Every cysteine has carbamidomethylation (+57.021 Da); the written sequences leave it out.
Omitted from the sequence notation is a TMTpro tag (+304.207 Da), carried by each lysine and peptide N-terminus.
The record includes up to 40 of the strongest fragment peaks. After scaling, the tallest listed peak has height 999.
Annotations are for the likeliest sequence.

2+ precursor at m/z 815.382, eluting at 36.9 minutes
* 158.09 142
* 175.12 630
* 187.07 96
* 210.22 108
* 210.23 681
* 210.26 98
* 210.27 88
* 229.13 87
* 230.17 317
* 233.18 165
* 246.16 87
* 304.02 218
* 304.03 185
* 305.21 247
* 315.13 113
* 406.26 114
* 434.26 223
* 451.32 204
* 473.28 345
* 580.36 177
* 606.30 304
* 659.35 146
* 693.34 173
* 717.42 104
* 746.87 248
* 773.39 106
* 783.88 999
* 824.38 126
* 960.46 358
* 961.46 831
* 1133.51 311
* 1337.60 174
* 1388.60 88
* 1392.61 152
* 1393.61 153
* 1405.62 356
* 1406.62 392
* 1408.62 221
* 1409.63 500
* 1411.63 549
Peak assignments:
175.12 → y1
246.16 → y2
473.28 → y4
659.35 → y6
434.26 → b1
606.30 → b3
693.34 → b4
824.38 → b5
158.09 → y1-17
229.13 → y2-17
960.46 → y9-64
406.26 → a1
315.13 → int(GEQ)
305.21 → intact tag
Likeliest peptide: EGDSMM(ox)GEQVAR
Conf.: probable, 90%
Could also be: EGDSM(ox)MGEQVAR [unlikely, 10%]
Too few site-determining ions to place the modification firmly.
Chemical formula: C58[13C]7H109N17[15N]2O25S2
Theoretical neutral mass: 1628.7459 Da
Explained intensity: 29%
Bonds covered: 8 of 11
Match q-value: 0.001
Protein match: Prostaglandin reductase 1 (Ptgr1, P97584)
Organism: Rattus norvegicus
Order not shown by the fragments: G2-D3, G7-E8, Q9-V10

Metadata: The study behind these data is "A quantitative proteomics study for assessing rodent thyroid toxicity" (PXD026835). Species of origin: Rattus norvegicus. Experimental condition: strain: Wistar (RjHan:WI), male; material: liver; fraction: 2. The protease used was trypsin. Acquired on Q Exactive HF with HCD.